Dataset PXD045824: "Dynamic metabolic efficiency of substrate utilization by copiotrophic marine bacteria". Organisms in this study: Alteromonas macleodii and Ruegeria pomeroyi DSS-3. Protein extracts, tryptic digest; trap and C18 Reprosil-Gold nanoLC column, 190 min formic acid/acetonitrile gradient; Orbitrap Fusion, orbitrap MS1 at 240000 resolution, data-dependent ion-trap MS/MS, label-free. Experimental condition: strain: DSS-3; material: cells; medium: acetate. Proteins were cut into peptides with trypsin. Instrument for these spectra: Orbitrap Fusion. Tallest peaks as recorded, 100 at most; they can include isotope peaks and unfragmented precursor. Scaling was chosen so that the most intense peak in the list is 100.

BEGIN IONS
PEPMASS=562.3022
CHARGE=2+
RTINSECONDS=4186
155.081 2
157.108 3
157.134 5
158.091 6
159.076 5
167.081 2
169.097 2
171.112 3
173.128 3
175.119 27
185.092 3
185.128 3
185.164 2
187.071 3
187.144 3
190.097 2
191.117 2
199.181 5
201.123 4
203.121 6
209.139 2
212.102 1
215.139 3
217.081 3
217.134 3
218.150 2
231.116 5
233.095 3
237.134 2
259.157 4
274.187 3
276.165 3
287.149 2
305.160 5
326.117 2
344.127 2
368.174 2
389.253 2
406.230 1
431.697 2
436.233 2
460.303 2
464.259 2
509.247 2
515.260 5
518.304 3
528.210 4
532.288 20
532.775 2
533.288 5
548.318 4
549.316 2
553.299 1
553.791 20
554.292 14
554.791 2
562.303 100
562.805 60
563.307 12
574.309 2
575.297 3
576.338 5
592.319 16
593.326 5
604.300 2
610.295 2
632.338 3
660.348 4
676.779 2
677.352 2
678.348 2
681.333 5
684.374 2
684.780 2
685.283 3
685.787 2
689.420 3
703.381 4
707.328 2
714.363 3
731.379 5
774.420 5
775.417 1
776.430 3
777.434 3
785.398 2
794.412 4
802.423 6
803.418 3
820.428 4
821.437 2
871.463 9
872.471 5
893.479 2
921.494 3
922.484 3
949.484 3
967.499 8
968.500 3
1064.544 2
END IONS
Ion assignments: 157.108 -> y1-H2O; 158.091 -> y1-NH3; 175.119 -> y1; 287.149 -> b2-NH3; 305.160 -> y2-NH3; 464.259 -> y4; 515.260 -> b4-NH3; 532.288 -> b4; 533.288 -> b4 isotope; 553.299 -> precursor-H2O 2+; 553.791 -> precursor-NH3 2+; 554.292 -> precursor-NH3 2+ isotope; 554.791 -> precursor-NH3 2+ 2nd isotope; 562.303 -> precursor 2+; 562.805 -> precursor 2+ isotope; 563.307 -> precursor 2+ 2nd isotope; 575.297 -> y5-NH3; 592.319 -> y5; 593.326 -> y5 isotope; 660.348 -> b5; 714.363 -> b6-NH3; 731.379 -> b6; 774.420 -> a7; 775.417 -> a7 isotope; 785.398 -> b7-NH3; 802.423 -> b7; 820.428 -> y7; 821.437 -> y7 isotope; 921.494 -> a8; 949.484 -> b8; 967.499 -> y8; 968.500 -> y8 isotope
Call: RFLDQAAFR
Posterior probability: 0.99
Modifications: none | Chemical formula: C51H78N16O13 | Precursor mass error: -3.2 ppm | Intensity explained: 64% | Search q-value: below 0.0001 | From protein: YibQ protein (SPO2148, Q5LRI0) | Residues whose order the peaks leave open: L3-D4
Probably co-isolated: MVVLATGGYGR (2+), giving 231.116 -> b2; 509.247 -> y5; 610.295 -> y6; 681.333 -> y7; 794.412 -> y8; 893.479 -> y9